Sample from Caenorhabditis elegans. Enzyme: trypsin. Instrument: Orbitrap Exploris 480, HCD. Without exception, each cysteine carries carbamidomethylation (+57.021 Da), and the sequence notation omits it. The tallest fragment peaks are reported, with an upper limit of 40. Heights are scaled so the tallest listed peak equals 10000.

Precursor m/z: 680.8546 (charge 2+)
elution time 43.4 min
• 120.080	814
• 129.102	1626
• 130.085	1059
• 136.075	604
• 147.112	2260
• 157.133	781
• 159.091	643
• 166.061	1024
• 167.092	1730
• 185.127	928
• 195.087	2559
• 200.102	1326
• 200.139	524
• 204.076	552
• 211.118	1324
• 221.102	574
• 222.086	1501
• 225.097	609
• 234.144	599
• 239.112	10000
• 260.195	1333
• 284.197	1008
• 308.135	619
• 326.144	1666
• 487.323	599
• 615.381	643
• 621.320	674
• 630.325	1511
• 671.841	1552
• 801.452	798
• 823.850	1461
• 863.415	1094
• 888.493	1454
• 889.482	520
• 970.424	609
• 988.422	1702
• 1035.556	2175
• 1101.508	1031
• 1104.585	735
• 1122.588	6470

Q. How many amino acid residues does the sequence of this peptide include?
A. Peptide length = 11 residues.

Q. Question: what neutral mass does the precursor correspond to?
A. 1359.695 Da, where the mass equals 2 times (m/z − 1.00728).

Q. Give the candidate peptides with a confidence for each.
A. THSFSWQNIIK - 99%

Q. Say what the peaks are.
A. 120.080 is imm. F, 129.102 is y1-H2O, 130.085 is y1-NH3, 147.112 is y1, 159.091 is imm. W, 211.118 is a2, 221.102 is b2-H2O, 225.097 is internal HS, 239.112 is b2, 260.195 is y2, 308.135 is b3-H2O, 326.144 is b3, 487.323 is y4, 615.381 is y5, 621.320 is y10-H2O²⁺, 630.325 is y10²⁺, 671.841 is precursor-H2O²⁺, 801.452 is y6, 888.493 is y7, 988.422 is b8, 1035.556 is y8, 1101.508 is b9, 1104.585 is y9-H2O, 1122.588 is y9

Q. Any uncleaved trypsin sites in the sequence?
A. No, none.

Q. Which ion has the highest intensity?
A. The ion at m/z 239.112 is b2, corresponding to the first 2 residues (TH), charge 1+.